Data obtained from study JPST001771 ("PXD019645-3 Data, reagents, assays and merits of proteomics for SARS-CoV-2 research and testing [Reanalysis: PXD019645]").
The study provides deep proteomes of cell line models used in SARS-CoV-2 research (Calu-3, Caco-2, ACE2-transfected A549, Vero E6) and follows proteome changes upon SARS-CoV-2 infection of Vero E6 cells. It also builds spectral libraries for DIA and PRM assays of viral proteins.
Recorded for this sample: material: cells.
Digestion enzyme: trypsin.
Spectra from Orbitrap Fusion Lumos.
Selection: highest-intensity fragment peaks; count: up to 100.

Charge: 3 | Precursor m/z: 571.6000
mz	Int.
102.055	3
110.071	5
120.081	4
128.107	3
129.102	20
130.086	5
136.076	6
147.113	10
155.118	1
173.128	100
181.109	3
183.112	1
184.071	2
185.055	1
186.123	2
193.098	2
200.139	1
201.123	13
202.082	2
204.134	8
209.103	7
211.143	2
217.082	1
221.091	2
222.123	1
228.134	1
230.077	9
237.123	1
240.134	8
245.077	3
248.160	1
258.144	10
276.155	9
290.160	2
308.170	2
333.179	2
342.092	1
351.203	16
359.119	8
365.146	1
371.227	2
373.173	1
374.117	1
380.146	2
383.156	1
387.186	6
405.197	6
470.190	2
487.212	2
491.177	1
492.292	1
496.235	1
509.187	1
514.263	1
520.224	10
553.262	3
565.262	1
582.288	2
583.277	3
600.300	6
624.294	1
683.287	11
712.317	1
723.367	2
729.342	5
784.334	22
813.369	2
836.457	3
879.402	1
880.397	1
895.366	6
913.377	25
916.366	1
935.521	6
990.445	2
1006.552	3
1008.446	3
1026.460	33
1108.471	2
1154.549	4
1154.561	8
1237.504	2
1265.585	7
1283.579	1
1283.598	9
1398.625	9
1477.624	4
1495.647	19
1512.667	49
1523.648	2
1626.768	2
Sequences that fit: {"SLNDEKLETYDEEK": 0.99}
Chemical formula: C72H113N17O31 | Calculated monoisotopic mass: 1711.7788 Da | Backbone bonds with an ion: 12 of 13 | Order not fixed by the main ion series: S1-L2
Ions assigned: 173.128 is a_2, 1512.667 is y_12, 1026.460 is y_8, 913.377 is y_7, 784.334 is y_6, 129.102 is y_1-18, 1495.647 is y_12-17, 201.123 is b_2, 683.287 is y_5, 520.224 is y_4, 258.144 is y_2-18, 147.113 is y_1, 276.155 is y_2, 1283.598 is y_10, 1398.625 is y_11, 230.077 is internal ND, 359.119 is internal NDE, 1154.561 is y_9, 1265.585 is y_10-18, 895.366 is y_7-18, 387.186 is y_3-18, 136.076 is imm. Y, 405.197 is y_3, 130.086 is y_1-17, 245.077 is internal DE, 102.055 is imm. E, 1008.446 is y_8-18, 202.082 is internal ND-28, 371.227 is internal EKL, 380.146 is internal TYD, 487.212 is internal NDEK, 228.134 is internal LN, 373.173 is internal DEK, 509.187 is internal ETYD, 217.082 is internal DE-28, 374.117 is internal DEE, 200.139 is internal LN-28, 183.112 is b_2-18